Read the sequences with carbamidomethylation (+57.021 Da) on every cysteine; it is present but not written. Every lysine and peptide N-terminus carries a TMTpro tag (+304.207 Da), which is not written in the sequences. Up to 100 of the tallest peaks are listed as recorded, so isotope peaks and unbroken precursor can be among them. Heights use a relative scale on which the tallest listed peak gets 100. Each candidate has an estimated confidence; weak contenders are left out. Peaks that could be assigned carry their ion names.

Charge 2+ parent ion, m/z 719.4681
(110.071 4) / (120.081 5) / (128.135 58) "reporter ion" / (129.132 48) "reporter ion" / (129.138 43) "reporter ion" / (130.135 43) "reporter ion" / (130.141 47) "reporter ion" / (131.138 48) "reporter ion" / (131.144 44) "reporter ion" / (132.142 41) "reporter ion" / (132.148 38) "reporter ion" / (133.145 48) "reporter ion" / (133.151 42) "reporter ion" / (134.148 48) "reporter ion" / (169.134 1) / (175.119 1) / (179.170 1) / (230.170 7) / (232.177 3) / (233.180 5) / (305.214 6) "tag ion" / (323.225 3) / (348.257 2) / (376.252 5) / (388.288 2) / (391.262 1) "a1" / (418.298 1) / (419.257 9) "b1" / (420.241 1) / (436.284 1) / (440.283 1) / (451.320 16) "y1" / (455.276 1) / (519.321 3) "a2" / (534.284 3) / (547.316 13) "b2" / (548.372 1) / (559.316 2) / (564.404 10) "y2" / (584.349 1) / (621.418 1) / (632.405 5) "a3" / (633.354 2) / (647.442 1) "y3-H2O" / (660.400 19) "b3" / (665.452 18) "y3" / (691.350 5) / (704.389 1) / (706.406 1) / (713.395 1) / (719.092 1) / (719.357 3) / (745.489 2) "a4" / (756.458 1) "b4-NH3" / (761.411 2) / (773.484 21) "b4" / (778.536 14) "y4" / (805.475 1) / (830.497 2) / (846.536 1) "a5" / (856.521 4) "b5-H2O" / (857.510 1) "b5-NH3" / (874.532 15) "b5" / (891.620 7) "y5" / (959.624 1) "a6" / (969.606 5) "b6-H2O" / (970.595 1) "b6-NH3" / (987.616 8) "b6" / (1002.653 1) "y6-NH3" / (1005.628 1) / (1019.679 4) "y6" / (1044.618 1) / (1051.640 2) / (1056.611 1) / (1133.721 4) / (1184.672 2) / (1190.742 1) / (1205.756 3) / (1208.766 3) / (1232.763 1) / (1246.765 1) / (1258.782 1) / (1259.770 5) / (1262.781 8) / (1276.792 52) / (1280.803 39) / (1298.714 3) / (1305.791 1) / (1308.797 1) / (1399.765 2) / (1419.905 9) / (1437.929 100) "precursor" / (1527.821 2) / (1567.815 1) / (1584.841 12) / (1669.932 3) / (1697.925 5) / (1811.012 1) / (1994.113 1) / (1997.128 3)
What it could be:
1. NQLLTLK | 0.99
Modifications: only the fixed ones; Elemental formula: C53[13C]14H118N12[15N]4O17; Cleavages seen: 6 of 6; Residues the ladder does not order: none

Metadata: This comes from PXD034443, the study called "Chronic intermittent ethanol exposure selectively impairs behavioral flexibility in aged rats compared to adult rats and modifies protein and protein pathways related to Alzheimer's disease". The biological material was derived from Rattus norvegicus. Conditions of this sample: material: hippocampus; time: aged (70 weeks old at start); tmt mix: ethanol gavage and water gavage rats; fraction: 5. The digest was prepared with trypsin. Data were collected on Q Exactive HF.